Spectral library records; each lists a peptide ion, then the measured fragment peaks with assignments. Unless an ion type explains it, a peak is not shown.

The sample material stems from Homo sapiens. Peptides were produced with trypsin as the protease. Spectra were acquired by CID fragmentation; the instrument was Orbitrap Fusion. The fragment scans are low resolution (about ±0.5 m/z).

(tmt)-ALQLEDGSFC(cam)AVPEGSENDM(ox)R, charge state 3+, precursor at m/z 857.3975
```
{526.1, 562} [y9^2]
{655.4, 43} [b4]
{675.6, 156} [b10^2]
{711.8, 488} [b11^2]
{761.3, 617} [b12^2]
{767.2, 29} [y6]
{784.5, 122} [b5]
{785.7, 47} [b5 M+1]
{824.2, 90} [y7]
{836.5, 106} [y15^2]
{899.4, 43} [b6]
{956.4, 31} [b7]
{1025.4, 60} [b8-H2O]
{1026.5, 37} [b8-H2O M+1]
{1043.3, 62} [b8]
{1044.3, 41} [b8 M+1]
{1050.2, 1000} [y9]
{1421.6, 44} [b11]
{1422.6, 34} [b11 M+1]
{1520.8, 155} [b12]
{1521.8, 166} [b12 M+1]
```
Posterior probability: 99%